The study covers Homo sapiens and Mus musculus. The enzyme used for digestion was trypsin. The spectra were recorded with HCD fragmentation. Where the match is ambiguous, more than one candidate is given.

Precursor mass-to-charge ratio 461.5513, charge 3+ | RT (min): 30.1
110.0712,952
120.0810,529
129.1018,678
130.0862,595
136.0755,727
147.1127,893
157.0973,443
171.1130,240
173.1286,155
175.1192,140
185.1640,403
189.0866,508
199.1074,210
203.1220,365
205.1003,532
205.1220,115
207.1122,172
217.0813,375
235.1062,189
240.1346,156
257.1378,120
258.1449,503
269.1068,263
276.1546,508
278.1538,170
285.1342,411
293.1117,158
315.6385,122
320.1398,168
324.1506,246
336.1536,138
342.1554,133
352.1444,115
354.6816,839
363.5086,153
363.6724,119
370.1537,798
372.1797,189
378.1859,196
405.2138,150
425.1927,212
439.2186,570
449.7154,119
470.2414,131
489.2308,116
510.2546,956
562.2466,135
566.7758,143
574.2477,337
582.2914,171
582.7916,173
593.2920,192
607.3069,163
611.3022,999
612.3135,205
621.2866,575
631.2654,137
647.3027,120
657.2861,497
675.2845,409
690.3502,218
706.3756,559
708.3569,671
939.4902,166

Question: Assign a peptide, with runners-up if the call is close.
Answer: TMHFGTPTAYEK - 99%

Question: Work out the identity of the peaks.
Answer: y1 (147.1127) | y2 (276.1546) | y3 (439.2186) | y4 (510.2546) | y5 (611.3022) | y6 (708.3569) | y6 2+ (354.6816) | b3 (370.1537) | b5 (574.2477) | b6 (675.2845) | y1-H2O (129.1018) | y1-NH3 (130.0862) | y2-H2O (258.1449) | y5-H2O (593.2920) | y6-H2O (690.3502) | y10-H2O 2+ (566.7758) | b3-H2O (352.1444) | b6-H2O (657.2861) | a2 (205.1003) | a3 (342.1554) | int. TP-CO (171.1130) | int. TP (199.1074) | int. AY-CO (207.1122) | int. AY (235.1062) | int. HF-CO (257.1378) | int. MH (269.1068) | int. HF (285.1342) | int. YE (293.1117) | int. TAY (336.1536) | int. PTAYE (562.2466) | Imm-H (110.0712) | Imm-F (120.0810) | Imm-Y (136.0755)

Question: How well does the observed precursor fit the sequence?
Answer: The calculated value is m/z 461.5518, and the resulting error is -1.1 ppm.

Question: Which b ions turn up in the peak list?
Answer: b3, b5 and b6.